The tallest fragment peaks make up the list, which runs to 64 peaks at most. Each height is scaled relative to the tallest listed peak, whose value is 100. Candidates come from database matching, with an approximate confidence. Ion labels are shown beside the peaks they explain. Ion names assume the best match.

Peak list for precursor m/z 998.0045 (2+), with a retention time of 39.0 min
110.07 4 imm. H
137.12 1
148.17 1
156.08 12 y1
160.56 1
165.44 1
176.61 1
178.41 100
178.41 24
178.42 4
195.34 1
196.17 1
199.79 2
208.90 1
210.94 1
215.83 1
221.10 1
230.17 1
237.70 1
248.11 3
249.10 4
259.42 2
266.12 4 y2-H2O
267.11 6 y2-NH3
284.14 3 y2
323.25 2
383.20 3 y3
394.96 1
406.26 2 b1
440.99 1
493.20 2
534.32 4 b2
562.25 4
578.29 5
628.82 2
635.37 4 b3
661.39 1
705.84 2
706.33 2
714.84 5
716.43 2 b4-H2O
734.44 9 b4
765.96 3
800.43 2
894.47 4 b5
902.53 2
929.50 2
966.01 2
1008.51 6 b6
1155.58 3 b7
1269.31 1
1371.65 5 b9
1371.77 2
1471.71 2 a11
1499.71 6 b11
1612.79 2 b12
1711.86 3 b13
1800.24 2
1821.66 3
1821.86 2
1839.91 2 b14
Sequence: (+304.21)-TQTVC(+57.02)NFTDGALVQH (0.99)
PTMs: a TMTpro tag on the N-terminus and carbamidomethylation on C5; Chemical formula: C79[13C]7H136N22[15N]2O28S; Monoisotopic mass: 1993.9852 Da; Bonds covered: 12 of 14; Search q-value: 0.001; Neutral mass: 1993.994 Da

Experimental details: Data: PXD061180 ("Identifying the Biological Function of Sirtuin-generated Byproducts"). Source organism: Homo sapiens. The sample: strain: HCT116; material: cell lysate; extract: soluble fraction after 48-58 °C heat gradient; multiplexed treatments: water control, O-acetyl-ADP-ribose, ADP-ribose, nicotinamide, NAD, AMP (1 mM each). The proteins were cleaved with trypsin. Data were collected with HCD fragmentation on Orbitrap Fusion Lumos.